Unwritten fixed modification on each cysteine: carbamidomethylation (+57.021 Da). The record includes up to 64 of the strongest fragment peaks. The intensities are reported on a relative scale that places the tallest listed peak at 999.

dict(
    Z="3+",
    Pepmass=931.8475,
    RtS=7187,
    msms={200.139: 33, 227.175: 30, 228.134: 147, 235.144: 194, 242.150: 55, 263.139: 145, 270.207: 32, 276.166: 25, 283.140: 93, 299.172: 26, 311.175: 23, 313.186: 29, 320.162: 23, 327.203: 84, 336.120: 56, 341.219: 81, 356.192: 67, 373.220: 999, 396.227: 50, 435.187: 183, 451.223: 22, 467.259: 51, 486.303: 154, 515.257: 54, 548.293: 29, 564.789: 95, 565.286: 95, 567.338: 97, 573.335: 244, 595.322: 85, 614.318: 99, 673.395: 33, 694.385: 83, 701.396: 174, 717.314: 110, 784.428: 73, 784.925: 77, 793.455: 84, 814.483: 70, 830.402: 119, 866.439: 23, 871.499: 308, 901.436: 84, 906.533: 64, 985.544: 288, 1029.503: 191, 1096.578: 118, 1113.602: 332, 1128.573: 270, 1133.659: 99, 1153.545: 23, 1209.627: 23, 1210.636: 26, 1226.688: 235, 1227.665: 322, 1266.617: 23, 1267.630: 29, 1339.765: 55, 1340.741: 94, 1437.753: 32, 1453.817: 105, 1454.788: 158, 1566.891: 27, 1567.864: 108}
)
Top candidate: VYGDPGQLAQVVLNLLQNGLQSLPTR [0.99]
Monoisotopic mass: 2792.5185 Da
Intensity explained: 80%
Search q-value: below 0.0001
Precursor neutral mass: 2792.521 Da
Order not fixed by the main ion series: V1-Y2, P5-Q7, T25-R26
Identified fragments:
- 200.139: int. QV-28
- 227.175: int. LL
- 228.134: int. QV
- 235.144: a2
- 242.150: int. QL
- 263.139: b2
- 276.166: y2
- 283.140: int. PGQ
- 299.172: int. GQL
- 313.186: int. QLA
- 320.162: b3
- 327.203: int. QVV
- 336.120: int. YGD
- 341.219: int. LNL
- 356.192: y3-17
- 373.220: y3
- 396.227: int. PGQL
- 435.187: b4
- 467.259: int. PGQLA
- 486.303: y4
- 548.293: y10-18(2+)
- 573.335: y5
- 595.322: int. PGQLAQ
- 701.396: y6
- 717.314: b7
- 814.483: y7
- 830.402: b8
- 871.499: y8
- 901.436: b9
- 985.544: y9
- 1029.503: b10
- 1096.578: y10-17
- 1113.602: y10
- 1128.573: b11
- 1209.627: b12-18
- 1210.636: b12-18 13C
- 1226.688: y11
- 1339.765: y12
- 1340.741: b13
- 1437.753: b14-17
- 1453.817: y13
- 1454.788: b14
- 1566.891: y14
- 1567.864: b15

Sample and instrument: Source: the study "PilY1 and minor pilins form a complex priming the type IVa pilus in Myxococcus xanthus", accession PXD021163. Source species: Myxococcus xanthus DK 1622. Experimental condition: strain: DK1622 derivative. Digested with trypsin. The mass spectrometer was Q Exactive.